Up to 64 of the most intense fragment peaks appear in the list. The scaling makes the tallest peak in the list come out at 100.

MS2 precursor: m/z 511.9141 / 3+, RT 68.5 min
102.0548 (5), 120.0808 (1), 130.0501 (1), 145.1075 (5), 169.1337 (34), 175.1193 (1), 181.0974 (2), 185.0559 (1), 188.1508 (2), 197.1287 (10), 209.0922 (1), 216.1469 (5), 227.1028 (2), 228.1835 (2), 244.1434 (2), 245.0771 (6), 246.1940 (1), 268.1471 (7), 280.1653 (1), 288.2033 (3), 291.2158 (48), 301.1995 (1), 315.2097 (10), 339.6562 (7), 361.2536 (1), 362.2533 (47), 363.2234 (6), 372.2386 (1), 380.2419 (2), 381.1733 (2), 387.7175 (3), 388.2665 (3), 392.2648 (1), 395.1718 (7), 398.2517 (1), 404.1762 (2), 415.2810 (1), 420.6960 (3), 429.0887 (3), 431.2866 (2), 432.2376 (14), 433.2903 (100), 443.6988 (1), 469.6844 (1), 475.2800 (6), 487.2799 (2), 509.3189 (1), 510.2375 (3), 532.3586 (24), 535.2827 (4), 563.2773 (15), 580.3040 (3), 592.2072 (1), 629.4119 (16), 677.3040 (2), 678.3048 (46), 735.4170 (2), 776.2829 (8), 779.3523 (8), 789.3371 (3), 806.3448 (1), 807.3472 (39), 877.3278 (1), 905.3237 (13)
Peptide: (+144.10)-AFS(+79.97)MDEPVAAK(+144.10)
Estimated probability: 99%
Molecular formula: C59[13C]6H105N14[15N]2O22PS
Precursor mass error: +1.0 ppm
Intensity explained: 80%
Bond coverage: 7 of 10
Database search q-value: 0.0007
From protein: G-protein coupled receptor family C group 5 member C (GPRC5C, Q9NQ84)
Residues: 342-352
Precursor neutral mass: 1532.720 Da
Explained peaks:
| m/z | ion |
|---|---|
| 291.2158 | y1 |
| 362.2533 | y2 |
| 433.2903 | y3 |
| 532.3586 | y4 |
| 629.4119 | y5 |
| 315.2097 | y5^2 |
| 216.1469 | b1 |
| 776.2829 | b5 |
| 905.3237 | b6 |
| 415.2810 | y3-H2O |
| 432.2376 | b3-H3PO4 |
| 563.2773 | b4-H3PO4 |
| 678.3048 | b5-H3PO4 |
| 807.3472 | b6-H3PO4 |
| 188.1508 | a1 |
| 877.3278 | a6 |
| 169.1337 | internal PV-CO |
| 197.1287 | internal PV |
| 209.0922 | internal EP-H2O |
| 227.1028 | internal EP |
| 245.0771 | internal DE |
| 102.0548 | E immonium |
| 120.0808 | F immonium |

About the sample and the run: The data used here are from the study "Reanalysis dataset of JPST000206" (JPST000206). The sample analysed here came from Homo sapiens. Enzyme: trypsin. Instrument used: LTQ Orbitrap Velos.